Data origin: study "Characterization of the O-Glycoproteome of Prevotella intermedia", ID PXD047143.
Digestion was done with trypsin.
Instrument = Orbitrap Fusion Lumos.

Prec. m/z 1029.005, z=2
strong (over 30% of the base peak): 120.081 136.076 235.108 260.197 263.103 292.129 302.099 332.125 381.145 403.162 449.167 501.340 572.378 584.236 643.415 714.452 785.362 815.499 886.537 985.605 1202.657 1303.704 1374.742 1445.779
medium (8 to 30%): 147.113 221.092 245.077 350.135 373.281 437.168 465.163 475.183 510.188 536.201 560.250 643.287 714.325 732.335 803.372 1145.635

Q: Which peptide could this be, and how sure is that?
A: FDEGYAATGC[+57.0215]VATAAAQILK
Certainty: very strong, 99%
Next best: none close

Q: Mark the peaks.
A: 147.113 y1 | 260.197 y2 | 373.281 y3 | 501.340 y4 | 572.378 y5 | 643.415 y6 | 714.452 y7 | 815.499 y8 | 886.537 y9 | 985.605 y10 | 1145.635 y11 | 1202.657 y12 | 1303.704 y13 | 1374.742 y14 | 1445.779 y15 | 263.103 b2 | 449.167 b4 | 235.108 a2 | 221.092 internal GY | 245.077 internal DE | 292.129 internal GYA | 302.099 internal DEG | 332.125 internal EGY-H2O | 350.135 internal EGY | 465.163 internal DEGY | 120.081 imm. F | 136.076 imm. Y

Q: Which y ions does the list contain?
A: y1, y2, y3, y4, y5, y6, y7, y8, y9, y10, y11, y12, y13, y14 and y15.